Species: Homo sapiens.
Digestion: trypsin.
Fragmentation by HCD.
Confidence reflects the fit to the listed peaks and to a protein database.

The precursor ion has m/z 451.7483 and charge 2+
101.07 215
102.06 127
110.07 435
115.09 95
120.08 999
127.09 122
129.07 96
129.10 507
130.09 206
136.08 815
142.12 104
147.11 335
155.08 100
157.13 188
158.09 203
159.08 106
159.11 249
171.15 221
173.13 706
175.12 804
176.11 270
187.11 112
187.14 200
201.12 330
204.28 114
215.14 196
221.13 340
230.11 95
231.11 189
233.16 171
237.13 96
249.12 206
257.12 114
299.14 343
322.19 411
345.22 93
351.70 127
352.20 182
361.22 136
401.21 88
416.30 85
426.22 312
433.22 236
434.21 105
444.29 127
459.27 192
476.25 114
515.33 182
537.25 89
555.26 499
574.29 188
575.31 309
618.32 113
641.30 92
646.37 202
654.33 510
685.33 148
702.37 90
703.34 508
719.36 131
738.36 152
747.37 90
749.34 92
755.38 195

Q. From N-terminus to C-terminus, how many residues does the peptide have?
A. The peptide is 9 residues long.

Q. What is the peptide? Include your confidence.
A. AGQMAVLGR [firm]

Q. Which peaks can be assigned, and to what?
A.
y1: 175.12
b7-NH3: 654.33
a2: 101.07
y1-NH3: 158.09
y6: 646.37
y5: 515.33
y4: 444.29
b3: 257.12
b2: 129.07
y3: 345.22

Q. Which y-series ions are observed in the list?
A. y1, y3, y4, y5 and y6.

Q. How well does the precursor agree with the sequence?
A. The deviation from the calculated m/z of 451.7475 is +1.9 ppm.

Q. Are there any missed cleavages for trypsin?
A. None.

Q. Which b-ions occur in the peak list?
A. b2 and b3.